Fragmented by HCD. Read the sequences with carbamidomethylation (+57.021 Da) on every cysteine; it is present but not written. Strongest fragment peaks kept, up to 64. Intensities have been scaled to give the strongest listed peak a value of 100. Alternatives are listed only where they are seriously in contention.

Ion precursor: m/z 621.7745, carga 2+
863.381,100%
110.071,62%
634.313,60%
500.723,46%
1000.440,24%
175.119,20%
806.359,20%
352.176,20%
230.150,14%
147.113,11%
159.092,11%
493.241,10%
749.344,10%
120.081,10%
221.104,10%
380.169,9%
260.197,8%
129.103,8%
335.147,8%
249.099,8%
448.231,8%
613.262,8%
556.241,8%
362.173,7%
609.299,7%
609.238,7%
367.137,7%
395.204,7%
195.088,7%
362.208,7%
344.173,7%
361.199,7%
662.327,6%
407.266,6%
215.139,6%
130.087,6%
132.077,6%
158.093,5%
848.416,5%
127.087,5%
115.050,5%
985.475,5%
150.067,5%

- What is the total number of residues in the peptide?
  11 residues.

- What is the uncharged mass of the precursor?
  The value is 1241.534 Da, the product of (m/z − 1.00728) and 2.

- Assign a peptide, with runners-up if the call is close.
  #1 GGQHGGDWSWR (confidence 99%)

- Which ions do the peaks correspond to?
  175.12 → y1
361.20 → y2
448.23 → y3
634.31 → y4
749.34 → y5
806.36 → y6
863.38 → y7
1000.44 → y8
500.72 → y8^2
115.05 → b2
380.17 → b4
609.24 → b7
158.09 → y1-NH3
344.17 → y2-NH3
556.24 → y9-NH3^2
352.18 → a4
613.26 → prec-NH3^2
195.09 → HG internal
367.14 → HGGD internal
110.07 → H immonium
159.09 → W immonium